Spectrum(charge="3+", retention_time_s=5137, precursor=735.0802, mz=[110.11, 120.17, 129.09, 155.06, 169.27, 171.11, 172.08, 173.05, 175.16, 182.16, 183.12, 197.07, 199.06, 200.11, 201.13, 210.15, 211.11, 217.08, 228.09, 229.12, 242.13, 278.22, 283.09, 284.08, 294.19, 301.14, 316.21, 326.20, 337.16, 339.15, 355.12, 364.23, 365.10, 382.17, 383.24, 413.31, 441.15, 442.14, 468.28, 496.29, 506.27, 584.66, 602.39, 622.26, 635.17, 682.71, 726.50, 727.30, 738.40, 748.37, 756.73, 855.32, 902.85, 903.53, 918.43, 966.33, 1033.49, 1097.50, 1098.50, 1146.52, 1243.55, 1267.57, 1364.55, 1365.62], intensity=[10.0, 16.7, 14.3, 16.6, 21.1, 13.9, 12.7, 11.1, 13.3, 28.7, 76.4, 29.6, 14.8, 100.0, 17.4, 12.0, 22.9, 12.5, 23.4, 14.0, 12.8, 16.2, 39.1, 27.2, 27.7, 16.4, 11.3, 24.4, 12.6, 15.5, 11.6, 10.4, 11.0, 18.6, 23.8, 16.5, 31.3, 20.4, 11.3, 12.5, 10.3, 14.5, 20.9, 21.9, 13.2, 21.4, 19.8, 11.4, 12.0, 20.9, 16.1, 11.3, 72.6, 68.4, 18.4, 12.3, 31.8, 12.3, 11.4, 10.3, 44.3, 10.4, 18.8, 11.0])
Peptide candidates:
* QATVPPVFPVAGLAEHTISLR - probable
Mods: none
Molecular formula: C101H163N27O28
Bond coverage: 8 of 20
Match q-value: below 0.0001
From protein: Uncharacterized protein (SPN3US_0007, G5DEA0)
Species: Salmonella phage
Ion assignments:
| m/z | ion |
|---|---|
| 110.11 | Imm-H |
| 120.17 | Imm-F |
| 175.16 | y1 |
| 182.16 | b2-H2O |
| 183.12 | b2-NH3 |
| 200.11 | b2 |
| 283.09 | b3-H2O |
| 301.14 | b3 |
| 382.17 | b4-H2O |
| 383.24 | b4-NH3 |
| 584.66 | y11^2 |
| 635.17 | y18^3 |
| 682.71 | y13^2 |
| 726.50 | y6 |
| 727.30 | y6+i |
| 855.32 | y7 |
| 902.85 | y17^2 |

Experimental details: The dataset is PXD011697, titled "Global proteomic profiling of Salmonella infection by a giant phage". In terms of species, the sample is from Salmonella phage SPN3US. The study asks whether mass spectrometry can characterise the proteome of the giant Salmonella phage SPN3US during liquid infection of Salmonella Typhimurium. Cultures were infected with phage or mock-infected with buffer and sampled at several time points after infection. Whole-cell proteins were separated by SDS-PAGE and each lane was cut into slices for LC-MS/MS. Conditions of this sample: material: cells; medium: M9CA medium with glucose. The digest was prepared with trypsin. Measurements were performed with Orbitrap Fusion Lumos as the instrument. Expect fragment mass errors of up to 0.5 m/z.